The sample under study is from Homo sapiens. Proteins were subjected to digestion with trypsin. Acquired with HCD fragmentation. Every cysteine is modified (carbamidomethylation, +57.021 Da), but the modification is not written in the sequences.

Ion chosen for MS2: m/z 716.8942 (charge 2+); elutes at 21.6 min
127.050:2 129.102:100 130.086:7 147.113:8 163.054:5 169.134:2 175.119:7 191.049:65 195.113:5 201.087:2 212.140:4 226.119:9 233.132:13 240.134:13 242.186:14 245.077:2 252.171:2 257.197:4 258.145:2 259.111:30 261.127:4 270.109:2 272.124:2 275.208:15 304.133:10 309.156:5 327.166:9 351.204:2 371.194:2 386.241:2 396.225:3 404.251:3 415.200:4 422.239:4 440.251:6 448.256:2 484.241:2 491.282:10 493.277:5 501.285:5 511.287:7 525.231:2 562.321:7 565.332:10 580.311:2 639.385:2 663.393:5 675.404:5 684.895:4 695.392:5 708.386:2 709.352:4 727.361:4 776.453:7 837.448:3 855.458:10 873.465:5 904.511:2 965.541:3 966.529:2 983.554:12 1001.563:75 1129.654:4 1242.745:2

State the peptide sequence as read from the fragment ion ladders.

Neutral mass 1431.774 Da (precursor m/z 716.8942, 2+).

The y ladder begins at 19.018 (water plus a proton) and is read from the C-terminus:
y1 147.113: +128.095 = K
y2 275.208: +128.095 = K
y3 404.251: +129.043 = E
y4 491.282: +87.031 = S
y5 562.321: +71.039 = A
y6 675.404: +113.083 = L/I
y7 776.453: +101.049 = T
y8 904.511: +128.058 = Q
y9 1001.563: +97.052 = P
y10 1129.654: +128.091 = K
y11 1242.745: +113.091 = L/I
From the last y ion to the whole peptide (MH+): 190.04 = M(+15.99) with the terminal +43.01

Take a proton (1.007) as the start and read the b series from the N-terminus:
b1 191.049: +190.042 = M(+15.99) with the terminal +43.01
b2 304.133: +113.084 = L/I

Peptide matched to the spectrum: (carb)-M(ox)IKPQTLASEKK, computed mass 1431.776 Da. The ladders do not distinguish L from I.

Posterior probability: 99%
Fragment assignments:
mz,ion
129.102,y1-H2O
1001.563,y9
191.049,b1
275.208,y2
242.186,internal IK
240.134,b2-CH4SO
983.554,y9-H2O
304.133,b2
491.282,y4
565.332,y10++
327.166,internal PQT
226.119,internal PQ
147.113,y1
130.086,y1-NH3
511.287,internal PQTLA
776.453,y7
562.321,y5
440.251,internal PQTL
675.404,y6
501.285,y9++
163.054,a1
309.156,internal PQT-H2O
684.895,precursor-CH4SO++
1129.654,y10
257.197,y2-H2O
415.200,b3-NH3
404.251,y3
965.541,b9-CH4SO
258.145,internal EK
708.386,precursor-NH3++
386.241,y3-H2O
904.511,y8
1242.745,y11